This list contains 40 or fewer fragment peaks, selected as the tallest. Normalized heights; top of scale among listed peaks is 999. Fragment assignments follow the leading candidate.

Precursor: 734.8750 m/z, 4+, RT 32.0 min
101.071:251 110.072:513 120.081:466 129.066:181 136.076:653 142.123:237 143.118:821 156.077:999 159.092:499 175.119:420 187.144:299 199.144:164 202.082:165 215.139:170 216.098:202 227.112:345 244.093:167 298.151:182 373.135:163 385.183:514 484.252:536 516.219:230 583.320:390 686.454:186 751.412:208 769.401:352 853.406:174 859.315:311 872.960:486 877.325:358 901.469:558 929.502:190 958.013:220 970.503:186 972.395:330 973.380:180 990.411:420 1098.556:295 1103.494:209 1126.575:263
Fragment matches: {"imm Q": 101.071, "imm H": 110.072, "imm Y": 136.076, "y1": 175.119, "a2": 187.144, "b2": 215.139, "GGE internal": 244.093, "y6": 686.454, "y12++": 751.412, "y15++": 872.960, "y16++": 901.469, "y17++": 958.013, "y20++": 1126.575}
Likeliest peptide: LTNGAEVSSYIGGEGHNLQEH[Carbamidomethyl]SVVLIR (15%) or LTNGAEVSSYIGGEGH[Carbamidomethyl]NLQEHSVVLIR (15%) or LTNGAEVSSYIGGE[Carbamidomethyl]GHNLQEHSVVLIR (5%)
Measured neutral mass: 2935.471 Da

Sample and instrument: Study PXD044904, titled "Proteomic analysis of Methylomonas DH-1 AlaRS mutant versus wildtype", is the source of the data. The sample analysed here came from Methylomonas sp. Conditions of this sample: strain: DH-1; material: cells; medium: nitrate mineral salts medium with 20% methane. Digestion was done with trypsin. Instrument = Q Exactive Plus; fragmentation = HCD.